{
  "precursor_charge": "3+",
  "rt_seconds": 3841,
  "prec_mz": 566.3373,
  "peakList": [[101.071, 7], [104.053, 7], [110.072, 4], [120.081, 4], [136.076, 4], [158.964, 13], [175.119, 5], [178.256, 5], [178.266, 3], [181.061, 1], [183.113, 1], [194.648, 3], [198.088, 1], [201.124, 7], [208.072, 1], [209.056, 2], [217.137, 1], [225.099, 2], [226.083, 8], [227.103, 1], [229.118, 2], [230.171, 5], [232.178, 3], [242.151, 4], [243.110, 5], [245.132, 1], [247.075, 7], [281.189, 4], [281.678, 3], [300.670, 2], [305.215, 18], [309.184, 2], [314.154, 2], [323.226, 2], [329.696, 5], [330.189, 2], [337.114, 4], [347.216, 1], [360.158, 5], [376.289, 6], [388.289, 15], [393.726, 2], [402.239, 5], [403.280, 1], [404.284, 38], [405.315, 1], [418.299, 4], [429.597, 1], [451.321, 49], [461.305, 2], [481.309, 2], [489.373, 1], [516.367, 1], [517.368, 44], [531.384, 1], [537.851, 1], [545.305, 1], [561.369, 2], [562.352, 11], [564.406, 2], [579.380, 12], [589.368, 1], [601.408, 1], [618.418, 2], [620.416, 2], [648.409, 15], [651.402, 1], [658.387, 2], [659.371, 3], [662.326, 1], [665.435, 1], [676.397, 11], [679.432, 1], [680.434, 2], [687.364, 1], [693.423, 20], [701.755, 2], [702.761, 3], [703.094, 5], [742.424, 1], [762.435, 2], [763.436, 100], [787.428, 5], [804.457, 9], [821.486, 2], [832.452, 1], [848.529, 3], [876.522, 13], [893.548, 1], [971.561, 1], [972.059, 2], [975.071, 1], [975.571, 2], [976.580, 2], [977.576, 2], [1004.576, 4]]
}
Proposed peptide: [+304.2071]-VLMDLQNQK[+304.2071]
Match probability: 99%
Modifications: a TMTpro tag on the N-terminus and a TMTpro tag on K9
Chemical formula: C62[13C]14H131N15[15N]4O21S
Theoretical neutral mass: 1695.9839 Da
Matched intensity: 70%
Protein match: Dystrophin (Dmd, P11531)
Residues: 450-458
Taxon: Mus musculus
Interpreted peaks:
101.071	imm Q
104.053	imm M
201.124	internal-DL-CO
217.137	internal-LM-CO
229.118	internal-DL
242.151	internal-LQ
243.110	internal-QN
245.132	internal-LM
247.075	internal-MD
281.678	y2-NH3^2
305.215	tag ion
347.216	y3^2
360.158	internal-LMD
376.289	a1
404.284	b1
451.321	y1
489.373	a2
517.368	b2
561.369	y2-H2O
562.352	y2-NH3
579.380	y2
620.416	a3
648.409	b3
676.397	y3-NH3
693.423	y3
763.436	b4
804.457	y4-NH3
821.486	y4
848.529	a5
876.522	b5
976.580	a6
977.576	a6 M+1
1004.576	b6

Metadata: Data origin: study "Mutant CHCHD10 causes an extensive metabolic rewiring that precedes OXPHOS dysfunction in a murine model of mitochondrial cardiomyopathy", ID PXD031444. Sample origin: Mus musculus. Conditions of this sample: material: heart. The enzyme used for digestion was trypsin. Tandem mass spectra were obtained on Orbitrap Fusion Lumos by means of HCD fragmentation.